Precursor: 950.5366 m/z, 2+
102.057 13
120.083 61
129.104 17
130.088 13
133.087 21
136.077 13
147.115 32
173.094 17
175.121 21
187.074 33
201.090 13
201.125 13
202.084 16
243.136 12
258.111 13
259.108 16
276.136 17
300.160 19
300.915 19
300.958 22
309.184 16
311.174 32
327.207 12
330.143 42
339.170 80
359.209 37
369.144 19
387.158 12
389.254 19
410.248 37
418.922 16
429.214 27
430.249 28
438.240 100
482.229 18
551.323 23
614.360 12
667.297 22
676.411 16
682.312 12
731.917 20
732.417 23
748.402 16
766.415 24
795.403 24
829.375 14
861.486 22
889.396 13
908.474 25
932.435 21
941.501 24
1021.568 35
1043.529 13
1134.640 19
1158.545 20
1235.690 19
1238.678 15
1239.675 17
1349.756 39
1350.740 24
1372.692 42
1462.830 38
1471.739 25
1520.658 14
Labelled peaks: 147.115 = y1 | 667.297 = y5 | 795.403 = y6 | 908.474 = y7 | 1021.568 = y8 | 1134.640 = y9 | 1235.690 = y10 | 1349.756 = y11 | 1462.830 = y12 | 731.917 = y12++ | 339.170 = b3 | 438.240 = b4 | 551.323 = b5 | 766.415 = b7 | 129.104 = y1-H2O | 130.088 = y1-NH3 | 748.402 = b7-H2O | 861.486 = b8-H2O | 311.174 = a3 | 327.207 = internal NIV | 102.057 = imm. E | 120.083 = imm. F | 732.417 = y12++ isotope
Possible identities:
* (pyro)-QNIVLNTLLLKDEFEK 99%
Mods: cyclisation to pyroglutamate on the N-terminus
Theoretical neutral mass: 1899.0353 Da
Precursor mass error: +12.3 ppm
Source protein: Epimerase (KII88_04610, A0AB35FYQ8)
Protein positions: 4-19
Taxon: Leuconostoc gelidum
Neutral mass: 1899.059 Da
Stretches of unproven order: Q1-I3, D12-E15
Probable second peptide in the scan: NSGAVVTLDTLFSTMSEK [z=2] - 202.084 = b2 | 259.108 = b3 | 330.143 = b4 | 429.214 = b5 | 682.312 = y6 | 1158.545 = y10 | 1471.739 = y13

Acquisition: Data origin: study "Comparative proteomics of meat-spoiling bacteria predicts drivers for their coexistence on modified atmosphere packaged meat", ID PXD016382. Enzyme used for proteolysis: trypsin. Note that the data were acquired on Q Exactive HF-X with HCD fragmentation.